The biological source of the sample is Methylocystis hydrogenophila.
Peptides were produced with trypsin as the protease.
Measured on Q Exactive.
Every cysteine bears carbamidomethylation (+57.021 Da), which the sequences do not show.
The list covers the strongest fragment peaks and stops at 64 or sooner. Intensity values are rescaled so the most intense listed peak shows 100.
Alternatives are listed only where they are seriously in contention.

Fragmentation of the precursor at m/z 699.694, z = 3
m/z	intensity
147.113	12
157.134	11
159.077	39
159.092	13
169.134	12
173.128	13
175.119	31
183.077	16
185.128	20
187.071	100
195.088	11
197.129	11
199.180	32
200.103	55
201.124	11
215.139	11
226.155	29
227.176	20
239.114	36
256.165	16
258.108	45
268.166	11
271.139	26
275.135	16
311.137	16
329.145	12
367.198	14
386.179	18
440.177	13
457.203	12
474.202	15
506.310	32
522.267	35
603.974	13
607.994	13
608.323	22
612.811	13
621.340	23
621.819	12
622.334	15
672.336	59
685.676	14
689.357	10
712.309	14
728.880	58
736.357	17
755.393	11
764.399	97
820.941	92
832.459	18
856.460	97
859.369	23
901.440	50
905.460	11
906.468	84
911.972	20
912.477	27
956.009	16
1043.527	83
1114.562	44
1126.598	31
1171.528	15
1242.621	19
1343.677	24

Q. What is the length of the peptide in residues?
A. Residue count: 20.

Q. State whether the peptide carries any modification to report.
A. No modifications to list.

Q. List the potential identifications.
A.
- GEAQALALTQAHGIDDFLAR (very strong)

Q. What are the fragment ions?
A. internal AL-28 at 157.134 | a2 at 159.077 | y1 at 175.119 | internal AL at 185.128 | b2 at 187.071 | internal HG at 195.088 | internal LT-18 at 197.129 | internal AQ at 200.103 | internal LT at 215.139 | internal ALA at 256.165 | b3 at 258.108 | internal AQA at 271.139 | internal EAQ-18 at 311.137 | internal EAQ at 329.145 | b5-17 at 440.177 | b5 at 457.203 | y4 at 506.310 | y9(2+) at 522.267 | y11-18(2+) at 612.811 | y5 at 621.340 | y11(2+) at 621.819 | y12(2+) at 672.336 | y13(2+) at 728.880 | y6 at 736.357 | y14-18(2+) at 755.393 | y14(2+) at 764.399 | y15(2+) at 820.941 | y16(2+) at 856.460 | y8 at 906.468 | y17-17(2+) at 911.972 | y17-17(2+) M+1 at 912.477 | y18(2+) at 956.009 | y9 at 1043.527 | y10 at 1114.562 | y11 at 1242.621 | y12 at 1343.677

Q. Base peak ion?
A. You are looking at b2 at m/z 187.071, which corresponds to the first 2 residues (GE), charge 1+.

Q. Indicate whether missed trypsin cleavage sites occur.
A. The peptide contains none.

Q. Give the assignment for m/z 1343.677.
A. For m/z 1343.677, the assignment is y12: the last 12 residues (TQAHGIDDFLAR), charge 1+.